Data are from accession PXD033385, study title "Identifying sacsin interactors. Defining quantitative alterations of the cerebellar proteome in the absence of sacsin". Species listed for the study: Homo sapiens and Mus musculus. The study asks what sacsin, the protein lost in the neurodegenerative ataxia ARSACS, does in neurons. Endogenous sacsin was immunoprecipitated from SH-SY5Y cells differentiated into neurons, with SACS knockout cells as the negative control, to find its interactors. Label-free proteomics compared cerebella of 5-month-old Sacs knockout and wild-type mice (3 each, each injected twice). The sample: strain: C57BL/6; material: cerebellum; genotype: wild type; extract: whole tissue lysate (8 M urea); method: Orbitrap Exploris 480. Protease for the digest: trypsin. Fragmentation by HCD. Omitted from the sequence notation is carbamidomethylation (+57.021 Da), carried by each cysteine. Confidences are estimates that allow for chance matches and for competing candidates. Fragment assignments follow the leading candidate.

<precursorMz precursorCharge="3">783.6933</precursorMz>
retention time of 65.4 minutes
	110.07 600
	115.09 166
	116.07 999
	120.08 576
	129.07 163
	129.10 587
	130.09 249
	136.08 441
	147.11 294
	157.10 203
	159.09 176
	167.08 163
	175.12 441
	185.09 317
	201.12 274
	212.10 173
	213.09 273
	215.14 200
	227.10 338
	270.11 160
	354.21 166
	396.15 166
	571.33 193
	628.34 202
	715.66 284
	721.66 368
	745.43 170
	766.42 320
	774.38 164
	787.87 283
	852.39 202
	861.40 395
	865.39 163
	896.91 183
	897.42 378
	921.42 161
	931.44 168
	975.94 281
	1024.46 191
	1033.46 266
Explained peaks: 110.07 (immonium H), 120.08 (immonium F), 159.09 (immonium W), 270.11 (int(PDG)), 721.66 (y19+++), 745.43 (y6), 787.87 (y13++), 852.39 (y14-H2O++), 861.40 (y14++), 896.91 (y15++), 897.42 (y15++ M+1), 975.94 (y17++), 1024.46 (y18-H2O++), 1033.46 (y18++)
Putative peptide: VSPDGTAFCSGSWDHTLRVWA (prob. 90%)
Modifications: only the fixed ones; Calculated mass: 2348.0644 Da; Precursor mass error: -2.7 ppm; Explained intensity: 37%; Cleavages seen: 7 of 20; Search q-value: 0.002; Observed mass: 2348.058 Da